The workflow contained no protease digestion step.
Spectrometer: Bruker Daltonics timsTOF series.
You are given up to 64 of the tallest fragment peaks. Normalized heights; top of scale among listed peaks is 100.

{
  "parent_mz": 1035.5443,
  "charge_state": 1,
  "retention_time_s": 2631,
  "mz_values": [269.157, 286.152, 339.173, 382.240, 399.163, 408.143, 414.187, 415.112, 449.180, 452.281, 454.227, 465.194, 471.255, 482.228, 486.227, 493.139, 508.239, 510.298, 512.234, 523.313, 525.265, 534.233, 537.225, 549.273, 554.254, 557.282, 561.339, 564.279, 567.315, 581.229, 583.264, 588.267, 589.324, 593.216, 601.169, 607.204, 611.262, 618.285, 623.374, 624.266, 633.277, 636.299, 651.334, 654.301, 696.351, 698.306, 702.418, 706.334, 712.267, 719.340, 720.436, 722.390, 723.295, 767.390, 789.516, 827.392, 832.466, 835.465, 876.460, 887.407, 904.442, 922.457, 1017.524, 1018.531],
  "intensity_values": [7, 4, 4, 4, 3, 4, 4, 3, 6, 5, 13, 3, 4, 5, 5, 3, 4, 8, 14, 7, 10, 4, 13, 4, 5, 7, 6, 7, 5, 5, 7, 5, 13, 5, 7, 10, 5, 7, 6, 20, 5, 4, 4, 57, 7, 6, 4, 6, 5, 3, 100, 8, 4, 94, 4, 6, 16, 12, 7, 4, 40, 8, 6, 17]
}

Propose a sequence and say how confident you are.
AEDPLGAIHL [0.99]

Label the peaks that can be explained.
720.436: y7 | 767.390: b8 | 654.301: b7 | 904.442: b9 | 835.465: y8 | 510.298: y5 | 269.157: y2 | 583.264: b6 | 623.374: y6 | 1017.524: prec-H2O | 452.281: internal PLGAI | 636.299: b7-H2O | 508.239: b5-H2O | 382.240: y3

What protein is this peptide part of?
Pleckstrin (PLEK, P08567), residues 283 to 292.

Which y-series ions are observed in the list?
y2, y3, y5, y6, y7 and y8.

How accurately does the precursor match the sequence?
Since the calculated m/z is 1035.5469, the error works out to -2.5 ppm.